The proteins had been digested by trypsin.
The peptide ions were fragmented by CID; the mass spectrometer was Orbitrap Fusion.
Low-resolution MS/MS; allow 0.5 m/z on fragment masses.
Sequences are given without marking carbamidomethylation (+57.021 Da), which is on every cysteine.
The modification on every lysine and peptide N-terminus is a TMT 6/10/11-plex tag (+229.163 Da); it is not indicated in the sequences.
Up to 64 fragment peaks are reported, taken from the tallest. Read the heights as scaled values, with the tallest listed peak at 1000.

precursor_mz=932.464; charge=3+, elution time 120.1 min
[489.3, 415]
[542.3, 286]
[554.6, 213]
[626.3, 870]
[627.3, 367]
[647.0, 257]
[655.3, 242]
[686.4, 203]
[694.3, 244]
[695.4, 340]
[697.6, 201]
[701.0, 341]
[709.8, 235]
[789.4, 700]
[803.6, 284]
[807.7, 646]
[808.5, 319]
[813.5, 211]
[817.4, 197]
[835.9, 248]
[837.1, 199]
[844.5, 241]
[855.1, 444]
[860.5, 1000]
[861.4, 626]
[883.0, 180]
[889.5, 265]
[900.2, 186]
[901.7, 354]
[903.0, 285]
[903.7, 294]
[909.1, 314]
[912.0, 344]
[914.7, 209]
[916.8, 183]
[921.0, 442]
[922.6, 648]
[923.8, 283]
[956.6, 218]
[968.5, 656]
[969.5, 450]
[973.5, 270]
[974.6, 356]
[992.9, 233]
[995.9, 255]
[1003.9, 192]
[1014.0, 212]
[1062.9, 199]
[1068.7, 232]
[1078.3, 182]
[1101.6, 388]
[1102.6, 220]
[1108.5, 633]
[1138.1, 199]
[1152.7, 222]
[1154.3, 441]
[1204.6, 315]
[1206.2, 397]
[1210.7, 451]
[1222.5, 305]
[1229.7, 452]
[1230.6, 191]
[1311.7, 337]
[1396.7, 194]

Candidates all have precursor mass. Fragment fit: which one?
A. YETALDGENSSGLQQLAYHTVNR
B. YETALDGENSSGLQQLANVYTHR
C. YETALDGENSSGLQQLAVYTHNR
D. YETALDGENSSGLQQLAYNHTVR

Best fit: A
The b and y ions that match come to 18 for A, 14 for B, 14 for C and 16 for D.

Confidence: almost certain, 99%
Peak assignments: 860.5 [y7], 626.3 [y5], 789.4 [y6], 968.5 [b16++], 922.6 [b6], 1108.5 [b8], 861.4 [y7 M+1], 1229.7 [y10], 1154.3 [b19++], 489.3 [y4], 1101.6 [y9], 627.3 [y5 M+1], 912.0 [b15++], 1204.6 [b20++ or b9-H2O], 909.1 [y16++], 1222.5 [b9], 903.0 [b15-H2O++], 973.5 [y8], 694.3 [b4], 844.5 [y15++], 1102.6 [y9 M+1], 956.6 [y8-NH3], 1138.1 [y21++], 1396.7 [b11], 1003.9 [b17++], 1230.6 [y10 M+1]